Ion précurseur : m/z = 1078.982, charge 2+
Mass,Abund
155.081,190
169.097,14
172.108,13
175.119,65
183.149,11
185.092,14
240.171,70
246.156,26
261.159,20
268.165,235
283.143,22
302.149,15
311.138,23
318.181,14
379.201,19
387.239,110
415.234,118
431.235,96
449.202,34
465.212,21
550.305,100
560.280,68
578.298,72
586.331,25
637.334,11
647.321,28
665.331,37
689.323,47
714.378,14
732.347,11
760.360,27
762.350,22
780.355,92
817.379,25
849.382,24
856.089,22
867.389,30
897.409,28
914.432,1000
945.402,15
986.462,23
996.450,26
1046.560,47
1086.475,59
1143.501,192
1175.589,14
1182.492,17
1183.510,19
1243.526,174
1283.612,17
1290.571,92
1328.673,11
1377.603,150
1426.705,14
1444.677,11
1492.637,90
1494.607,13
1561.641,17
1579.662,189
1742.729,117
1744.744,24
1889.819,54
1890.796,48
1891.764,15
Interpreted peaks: 155.081 is b2, 175.119 is y1, 240.171 is a3, 246.156 is y2, 261.159 is int(IF), 268.165 is b3, 283.143 is int(FY-CO), 311.138 is int(FY), 318.181 is int(GIF), 387.239 is a4, 415.234 is b4, 431.235 is y4, 550.305 is a5, 560.280 is y5, 578.298 is b5, 637.334 is a6, 647.321 is b6-H2O, 665.331 is b6, 689.323 is y6, 760.360 is y7, 762.350 is b7-H2O, 780.355 is b7, 817.379 is y8, 849.382 is b8-H2O, 867.389 is b8, 897.409 is y9-NH3, 914.432 is y9, 945.402 is y18²⁺, 996.450 is b9-H2O, 1086.475 is y11, 1143.501 is y12, 1243.526 is b12, 1290.571 is y13, 1377.603 is y14, 1492.637 is y15, 1561.641 is y16-H2O, 1579.662 is y16, 1742.729 is y17
Candidate peptides:
1) PGIFYSDSFGGDPGAEEGQAR: high
Calculated mass: 2155.9447 Da; Intensity explained: 87%; Bond coverage: 17 of 20; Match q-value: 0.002; Protein: DNA replication licensing factor MCM5 (Mcm5, P49718); Organism: Mus musculus; Termini: one end was not made by the enzyme; Residues whose order the peaks leave open: P1-G2, G11-D12, G18-Q19

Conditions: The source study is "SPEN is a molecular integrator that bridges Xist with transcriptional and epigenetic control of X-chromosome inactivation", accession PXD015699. organism=Mus musculus. Sample conditions: material: nuclear extract; extract: GFP-trap immunoprecipitate. Digestion: trypsin. Spectra from Q Exactive HF-X, fragmentation method HCD.